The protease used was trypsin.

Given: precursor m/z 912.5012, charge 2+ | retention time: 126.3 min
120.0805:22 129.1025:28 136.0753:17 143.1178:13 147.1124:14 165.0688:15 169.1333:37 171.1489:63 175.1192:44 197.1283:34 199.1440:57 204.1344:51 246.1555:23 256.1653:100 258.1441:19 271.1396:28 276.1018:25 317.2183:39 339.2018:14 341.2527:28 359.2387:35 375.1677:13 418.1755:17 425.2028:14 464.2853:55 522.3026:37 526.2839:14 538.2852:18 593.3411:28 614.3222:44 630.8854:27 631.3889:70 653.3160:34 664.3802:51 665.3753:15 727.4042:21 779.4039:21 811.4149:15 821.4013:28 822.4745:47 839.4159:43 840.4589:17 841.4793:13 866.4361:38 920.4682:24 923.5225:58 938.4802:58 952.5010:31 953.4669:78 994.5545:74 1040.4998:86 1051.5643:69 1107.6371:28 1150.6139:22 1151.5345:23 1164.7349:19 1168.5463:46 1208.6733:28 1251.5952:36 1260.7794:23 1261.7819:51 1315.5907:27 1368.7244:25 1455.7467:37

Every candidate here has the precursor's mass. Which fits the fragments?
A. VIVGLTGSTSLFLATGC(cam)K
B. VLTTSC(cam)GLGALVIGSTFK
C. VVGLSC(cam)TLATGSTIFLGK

Choice C, VVGLSC(cam)TLATGSTIFLGK.

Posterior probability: 99%
Peak assignments: 147.11 y1, 204.13 y2, 317.22 y3, 464.29 y4, 822.47 y8, 923.52 y9, 994.55 y10, 1107.64 y11, 1208.67 y12, 1368.72 y13, 1455.75 y14, 199.14 b2, 256.17 b3, 129.10 y1-H2O, 171.15 a2, 258.14 int(GLS), 375.17 int(C(cam)TL), 418.18 int(GLSC(cam)), 120.08 Imm-F
Another precursor seems to contribute: VPPETIDSVIVGNVM(ox)QSSSDAAYLAR [z=3] - 175.12 y1, 197.13 b2, 246.16 y2, 359.24 y3, 522.30 y4, 593.34 y5, 664.38 y6, 779.40 y7, 839.42 b8, 866.44 y8, 938.48 b9, 953.47 y9, 1040.50 y10, 1051.56 b10, 1315.59 y12